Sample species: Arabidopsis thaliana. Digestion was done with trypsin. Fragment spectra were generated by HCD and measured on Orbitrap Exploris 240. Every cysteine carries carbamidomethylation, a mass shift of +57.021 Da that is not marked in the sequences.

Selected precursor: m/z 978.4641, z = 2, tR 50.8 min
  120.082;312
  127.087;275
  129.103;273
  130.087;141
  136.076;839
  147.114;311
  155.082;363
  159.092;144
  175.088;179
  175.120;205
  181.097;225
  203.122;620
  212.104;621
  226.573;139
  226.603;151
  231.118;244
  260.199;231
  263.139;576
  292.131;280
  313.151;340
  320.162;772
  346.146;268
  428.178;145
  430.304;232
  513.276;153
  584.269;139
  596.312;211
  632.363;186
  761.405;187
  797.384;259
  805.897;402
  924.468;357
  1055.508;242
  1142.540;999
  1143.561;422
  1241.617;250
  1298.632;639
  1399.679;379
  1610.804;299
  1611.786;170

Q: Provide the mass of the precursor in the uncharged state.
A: Neutral mass = 2 × (m/z − 1.00728) = 1954.914 Da.

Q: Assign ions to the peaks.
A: y1 +K = 147.11, y2 +I = 260.20, y4 +GI = 430.30, y6 +SD = 632.36, y7 +E = 761.41, y8 +Y = 924.47, y9 +M = 1055.51, y10 +S = 1142.54, y11 +V = 1241.62, y12 +G = 1298.63, y13 +T = 1399.68, y15 +PN = 1610.80, y15 2+ = 805.90, b2 +MV = 231.12, b3 +D = 346.15, y1-H2O = 129.10, y1-NH3 = 130.09, y15-NH3 2+ = 797.38, a2 = 203.12, PN internal = 212.10, PNT internal = 313.15, DPNT internal = 428.18, imm. Y = 136.08

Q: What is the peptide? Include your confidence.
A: MVDPNTGVSMYESDGIIK
Estimated confidence: 99%

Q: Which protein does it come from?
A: GST N-terminal domain-containing protein (Q8LAP7), residues 196 to 213; it is shared, with other genes numbering 3.

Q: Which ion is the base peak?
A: m/z 1142.540 is labelled y10, which refers to the last 10 residues (SMYESDGIIK), charge 1+.

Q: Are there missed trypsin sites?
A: It has none.

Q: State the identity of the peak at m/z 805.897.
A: m/z 805.897 is assigned as y15 2+, that is, the last 15 residues (PNTGVSMYESDGIIK), charge 2+.